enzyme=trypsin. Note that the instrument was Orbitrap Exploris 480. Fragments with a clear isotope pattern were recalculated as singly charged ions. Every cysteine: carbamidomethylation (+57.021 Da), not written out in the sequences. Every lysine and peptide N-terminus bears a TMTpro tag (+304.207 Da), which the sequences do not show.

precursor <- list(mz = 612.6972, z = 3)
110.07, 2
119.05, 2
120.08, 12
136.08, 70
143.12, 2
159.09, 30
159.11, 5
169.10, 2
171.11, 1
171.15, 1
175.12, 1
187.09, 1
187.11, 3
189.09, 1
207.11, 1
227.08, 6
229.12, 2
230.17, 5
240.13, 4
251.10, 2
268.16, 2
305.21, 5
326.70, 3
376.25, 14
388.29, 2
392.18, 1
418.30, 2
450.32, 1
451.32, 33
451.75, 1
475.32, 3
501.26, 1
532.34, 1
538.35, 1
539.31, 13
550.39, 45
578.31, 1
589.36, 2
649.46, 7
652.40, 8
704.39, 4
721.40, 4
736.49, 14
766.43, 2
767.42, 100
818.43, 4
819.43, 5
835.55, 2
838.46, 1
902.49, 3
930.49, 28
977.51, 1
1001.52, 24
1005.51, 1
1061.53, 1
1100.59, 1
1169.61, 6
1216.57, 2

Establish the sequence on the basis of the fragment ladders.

The precursor appears at m/z 612.6972 with charge 3+; its neutral mass is 1835.070 Da.

y ions in order from the C-terminus, measured from water plus a proton (19.018):
y1 451.32: +432.30 = K(+304.21)
y2 550.39: +99.07 = V
y3 649.46: +99.07 = V
y4 736.49: +87.03 = S
y5 835.55: +99.06 = V
From the last y ion to the intact peptide (MH+): 1000.53 = a gap of unknown composition

b series read N-terminus first; origin at a proton (1.007):
b1 376.25: +375.24 = A with the terminal +304.21
b2 539.31: +163.06 = Y
b3 652.40: +113.09 = L/I
b4 767.42: +115.02 = D
b5 930.49: +163.07 = Y
b6 1001.52: +71.03 = A
b7 1100.59: +99.07 = V

The match is the peptide AYLDYAVSVVK. Its calculated mass is 1835.069 Da. The steps do not tell L from I, so the letters chosen there are not shown by the ladders.

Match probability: 99%
Fragment annotation: 136.08: Imm-Y, 143.12: internal AV-CO, 159.11: internal VS-CO, 169.10: internal VS-H2O, 171.11: internal AV, 187.11: internal VS, 229.12: internal LD, 305.21: tag ion, 376.25: b1, 392.18: internal YLD, 451.32: y1, 539.31: b2, 550.39: y2, 649.46: y3, 652.40: b3, 736.49: y4, 767.42: b4, 835.55: y5, 902.49: a5, 930.49: b5, 1001.52: b6, 1100.59: b7, 1169.61: b8-H2O